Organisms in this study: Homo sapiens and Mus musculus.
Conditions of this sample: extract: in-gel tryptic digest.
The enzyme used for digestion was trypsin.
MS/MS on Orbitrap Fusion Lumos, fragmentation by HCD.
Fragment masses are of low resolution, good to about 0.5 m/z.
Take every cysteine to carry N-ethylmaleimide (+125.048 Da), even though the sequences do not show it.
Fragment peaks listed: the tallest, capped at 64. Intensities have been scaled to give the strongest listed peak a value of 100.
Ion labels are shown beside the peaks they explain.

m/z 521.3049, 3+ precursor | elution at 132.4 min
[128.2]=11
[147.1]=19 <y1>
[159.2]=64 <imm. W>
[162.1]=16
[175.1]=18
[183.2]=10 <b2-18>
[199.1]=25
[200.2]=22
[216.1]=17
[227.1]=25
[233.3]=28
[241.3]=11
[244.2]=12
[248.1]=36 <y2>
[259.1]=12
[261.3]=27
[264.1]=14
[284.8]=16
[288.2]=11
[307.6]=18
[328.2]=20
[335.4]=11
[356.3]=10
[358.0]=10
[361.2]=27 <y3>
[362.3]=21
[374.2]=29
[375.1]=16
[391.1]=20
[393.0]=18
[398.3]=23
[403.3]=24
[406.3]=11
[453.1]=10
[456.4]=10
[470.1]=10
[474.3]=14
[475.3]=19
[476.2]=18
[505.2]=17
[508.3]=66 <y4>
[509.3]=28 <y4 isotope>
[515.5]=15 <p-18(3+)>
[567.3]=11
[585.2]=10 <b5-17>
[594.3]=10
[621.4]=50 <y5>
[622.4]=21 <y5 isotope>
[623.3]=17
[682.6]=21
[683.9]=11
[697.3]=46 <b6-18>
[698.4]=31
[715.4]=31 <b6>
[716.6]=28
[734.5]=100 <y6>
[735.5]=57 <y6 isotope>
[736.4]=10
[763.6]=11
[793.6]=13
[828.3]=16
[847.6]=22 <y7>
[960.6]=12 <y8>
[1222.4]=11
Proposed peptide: EAWTNLLLLFLTK
Posterior probability: 99%
Could also be: n/a
Mods: none
Formula: C76H120N16O19
Monoisotopic mass: 1560.8916 Da
Mass error: +0.8 ppm
Explained intensity: 44%
Bonds covered: 8 of 12
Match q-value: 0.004
Measured neutral mass: 1560.893 Da